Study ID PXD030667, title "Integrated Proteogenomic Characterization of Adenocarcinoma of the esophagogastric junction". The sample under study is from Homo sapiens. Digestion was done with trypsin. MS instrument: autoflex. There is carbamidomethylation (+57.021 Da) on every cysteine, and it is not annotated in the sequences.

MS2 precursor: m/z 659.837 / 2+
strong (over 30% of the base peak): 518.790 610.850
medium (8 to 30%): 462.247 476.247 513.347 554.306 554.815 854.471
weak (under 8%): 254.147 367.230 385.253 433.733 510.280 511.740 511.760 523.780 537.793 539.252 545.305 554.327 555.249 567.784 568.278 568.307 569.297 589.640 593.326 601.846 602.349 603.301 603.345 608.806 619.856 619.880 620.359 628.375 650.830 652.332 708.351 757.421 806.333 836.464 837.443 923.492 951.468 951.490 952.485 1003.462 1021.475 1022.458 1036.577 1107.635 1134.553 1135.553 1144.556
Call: LALS(+79.97)PEDKPIR [almost certain, 99%]
Formula: C55H96N15O20P
Theoretical neutral mass: 1317.6694 Da
Bonds covered: 9 of 10
From protein: Trinucleotide repeat-containing gene 18 protein (TNRC18, O15417)
Protein's organism: Homo sapiens
Observed mass: 1317.659 Da
Stretches of unproven order: P9-I10
Labelled peaks: 367.230 -> b4-H3PO4 | 385.253 -> y3 | 462.247 -> y8-H3PO4++ | 513.347 -> y4 | 518.790 -> y9-H3PO4++ | 554.306 -> y10-H3PO4++ | 567.784 -> y9++ | 593.326 -> b6-H3PO4 | 603.301 -> y10++ | 610.850 -> parent-H3PO4++ | 628.375 -> y5 | 650.830 -> parent-H2O++ | 708.351 -> b7-H3PO4 | 757.421 -> y6 | 806.333 -> b7 | 836.464 -> b8-H3PO4 | 837.443 -> y7-NH3 | 854.471 -> y7 | 923.492 -> y8-H3PO4 | 1003.462 -> y8-H2O | 1021.475 -> y8 | 1036.577 -> y9-H3PO4 | 1107.635 -> y10-H3PO4 | 1134.553 -> y9 | 1135.553 -> y9 iso1 | 1144.556 -> b10